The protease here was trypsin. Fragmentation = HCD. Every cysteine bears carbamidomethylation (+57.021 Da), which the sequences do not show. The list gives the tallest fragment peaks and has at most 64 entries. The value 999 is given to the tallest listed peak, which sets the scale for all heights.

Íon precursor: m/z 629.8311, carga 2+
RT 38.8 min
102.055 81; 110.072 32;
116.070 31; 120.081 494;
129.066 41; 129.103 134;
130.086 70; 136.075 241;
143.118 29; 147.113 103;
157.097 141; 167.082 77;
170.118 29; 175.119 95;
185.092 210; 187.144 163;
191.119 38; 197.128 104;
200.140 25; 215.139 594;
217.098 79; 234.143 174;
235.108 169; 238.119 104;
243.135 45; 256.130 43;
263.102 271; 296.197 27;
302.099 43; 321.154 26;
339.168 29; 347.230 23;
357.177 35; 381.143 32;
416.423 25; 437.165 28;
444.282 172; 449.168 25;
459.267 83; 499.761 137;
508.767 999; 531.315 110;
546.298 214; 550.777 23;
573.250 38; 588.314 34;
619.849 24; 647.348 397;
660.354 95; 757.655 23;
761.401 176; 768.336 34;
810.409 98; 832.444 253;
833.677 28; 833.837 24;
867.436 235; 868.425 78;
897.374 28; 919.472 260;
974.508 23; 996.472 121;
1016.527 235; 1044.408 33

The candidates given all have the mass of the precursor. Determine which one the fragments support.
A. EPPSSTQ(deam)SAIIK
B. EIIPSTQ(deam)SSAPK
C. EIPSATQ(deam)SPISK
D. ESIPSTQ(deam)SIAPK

Select C (EIPSATQ(deam)SPISK). Matched b and y ions per candidate: 1 for A, 4 for B, 12 for C and 2 for D.

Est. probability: 99%
Annotated peaks:
y1 +K 147.113
y2 +S 234.143
y3 +I 347.230
y4 +P 444.282
y5 +S 531.315
y6 +Q(deam) 660.354
y7 +T 761.401
y8 +A 832.444
y9 +S 919.472
y10 +P 1016.527
y10 2+ 508.767
b2 +EI 243.135
y1-H2O 129.103
y1-NH3 130.086
y10-H2O 2+ 499.761
a1 102.055
a2 215.139
int(PS-CO) 157.097
int(PS-H2O) 167.082
int(PS) 185.092
int(PSA-H2O) 238.119
int(PSA) 256.130
int(PSAT) 357.177
int(PSATQ(deam)S) 573.250